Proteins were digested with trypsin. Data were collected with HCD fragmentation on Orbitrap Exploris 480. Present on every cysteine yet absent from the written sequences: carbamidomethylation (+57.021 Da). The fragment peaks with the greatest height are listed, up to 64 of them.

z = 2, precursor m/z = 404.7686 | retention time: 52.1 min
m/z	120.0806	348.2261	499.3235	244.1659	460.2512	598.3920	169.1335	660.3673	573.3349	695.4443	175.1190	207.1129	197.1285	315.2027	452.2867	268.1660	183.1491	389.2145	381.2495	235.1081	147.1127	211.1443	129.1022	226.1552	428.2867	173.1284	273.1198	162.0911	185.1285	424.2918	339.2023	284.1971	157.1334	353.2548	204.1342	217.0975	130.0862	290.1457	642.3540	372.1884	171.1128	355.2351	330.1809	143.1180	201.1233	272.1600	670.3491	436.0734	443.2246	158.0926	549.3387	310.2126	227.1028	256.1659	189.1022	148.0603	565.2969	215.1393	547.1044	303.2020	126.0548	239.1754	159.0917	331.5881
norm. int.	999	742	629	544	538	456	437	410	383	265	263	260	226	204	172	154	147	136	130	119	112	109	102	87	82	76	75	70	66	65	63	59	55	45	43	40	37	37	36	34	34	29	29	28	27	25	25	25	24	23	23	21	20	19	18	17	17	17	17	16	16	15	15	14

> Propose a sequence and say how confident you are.
LPVAIAPK (prob. 0.99)

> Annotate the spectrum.
mz,ion
129.10,y1-H2O
130.09,y1-NH3
147.11,y1
183.15,a2
211.14,b2
226.16,y2-H2O
244.17,y2
256.17,internal AIA
268.17,internal PVA
284.20,internal VAI
310.21,b3
315.20,y3
348.23,y7++
353.25,a4
355.24,internal VAIA
381.25,b4
428.29,y4
452.29,internal PVAIA
499.32,y5
549.34,internal PVAIAP
598.39,y6
695.44,y7

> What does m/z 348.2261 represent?
m/z 348.2261: y7++, the last 7 residues (PVAIAPK), charge 2+.

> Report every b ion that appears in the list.
b2, b3 and b4.

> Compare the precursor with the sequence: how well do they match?
Theoretical m/z 404.7682; mass error +1.0 ppm.